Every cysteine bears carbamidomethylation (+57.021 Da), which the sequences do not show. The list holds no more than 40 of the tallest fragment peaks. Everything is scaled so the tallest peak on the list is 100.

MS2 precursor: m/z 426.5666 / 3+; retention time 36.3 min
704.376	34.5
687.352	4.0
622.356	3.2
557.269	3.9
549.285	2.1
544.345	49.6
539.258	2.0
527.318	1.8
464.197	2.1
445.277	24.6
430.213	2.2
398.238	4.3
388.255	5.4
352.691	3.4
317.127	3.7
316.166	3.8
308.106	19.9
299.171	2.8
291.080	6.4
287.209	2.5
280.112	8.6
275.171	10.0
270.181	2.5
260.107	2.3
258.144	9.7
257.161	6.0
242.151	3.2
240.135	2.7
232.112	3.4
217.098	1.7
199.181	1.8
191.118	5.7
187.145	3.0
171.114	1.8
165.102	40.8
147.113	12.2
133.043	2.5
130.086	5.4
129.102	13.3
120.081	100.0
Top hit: TDRPSVSFLQK [very strong]
PTMs: none | Intensity explained: 41% | Bond coverage: 5 of 10 | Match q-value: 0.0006 | Observed mass: 1276.678 Da
Peaks accounted for:
147.113: y1
275.171: y2
388.255: y3
622.356: y5
557.269: b5
129.102: y1-H2O
130.086: y1-NH3
257.161: y2-H2O
258.144: y2-NH3
539.258: b5-H2O
120.081: immonium F
Looks chimeric with: FCVGLQK (2+), giving b2 308.106, y4 445.277, b4 464.197, y5 544.345, y6 704.376

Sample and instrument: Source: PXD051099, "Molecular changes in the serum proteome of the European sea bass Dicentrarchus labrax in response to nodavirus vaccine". Sample origin: Dicentrarchus labrax. Sample details: material: blood serum. Proteins were digested with trypsin. MS used: Orbitrap Exploris 480.